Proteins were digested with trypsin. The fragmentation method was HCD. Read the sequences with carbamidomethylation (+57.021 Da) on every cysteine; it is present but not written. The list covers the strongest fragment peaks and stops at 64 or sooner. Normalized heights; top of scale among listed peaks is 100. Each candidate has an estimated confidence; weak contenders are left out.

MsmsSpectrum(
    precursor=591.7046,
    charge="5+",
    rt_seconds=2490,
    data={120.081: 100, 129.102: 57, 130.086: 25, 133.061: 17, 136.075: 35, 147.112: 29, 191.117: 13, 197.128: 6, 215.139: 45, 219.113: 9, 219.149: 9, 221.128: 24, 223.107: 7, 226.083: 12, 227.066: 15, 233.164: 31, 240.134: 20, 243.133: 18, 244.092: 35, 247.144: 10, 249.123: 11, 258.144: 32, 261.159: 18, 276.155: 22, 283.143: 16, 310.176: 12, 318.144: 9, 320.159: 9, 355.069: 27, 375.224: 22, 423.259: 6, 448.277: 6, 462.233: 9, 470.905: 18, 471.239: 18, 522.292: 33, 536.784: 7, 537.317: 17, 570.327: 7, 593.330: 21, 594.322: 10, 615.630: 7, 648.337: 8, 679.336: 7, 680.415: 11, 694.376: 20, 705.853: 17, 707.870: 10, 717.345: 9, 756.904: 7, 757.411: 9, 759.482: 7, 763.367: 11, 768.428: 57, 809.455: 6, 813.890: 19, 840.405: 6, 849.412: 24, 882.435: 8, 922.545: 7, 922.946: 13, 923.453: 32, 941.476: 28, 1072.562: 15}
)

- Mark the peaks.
  * 147.112 = y1 +K
* 276.155 = y2 +E
* 375.224 = y3 +V
* 522.292 = y4 +F
* 593.330 = y5 +A
* 694.376 = y6 +T
* 882.435 = y8 +GM
* 648.337 = y11(2+) +RKE
* 705.853 = y12(2+) +D
* 470.905 = y12(3+)
* 763.367 = y13(2+) +D
* 813.890 = y14(2+) +T
* 849.412 = y15(2+) +A
* 922.946 = y16(2+) +F
* 615.630 = y16(3+)
* 243.133 = b2 +LE
* 759.482 = b6
* 922.545 = b7 +Y
* 129.102 = y1-H2O
* 130.086 = y1-NH3
* 258.144 = y2-H2O
* 840.405 = y15-H2O(2+)
* 215.139 = a2
* 191.117 = FA-CO internal
* 219.113 = FA internal
* 219.149 = FV-CO internal
* 221.128 = TF-CO internal
* 233.164 = LF-CO internal
* 247.144 = FV internal
* 249.123 = TF internal
* 261.159 = LF internal
* 320.159 = TFA internal
* 120.081 = immonium F
* 136.075 = immonium Y
* 471.239 = y12(3+) iso1

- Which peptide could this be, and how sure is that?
  LEKKLFYSTFATDDRKEGMTAFVEK, probability 0.99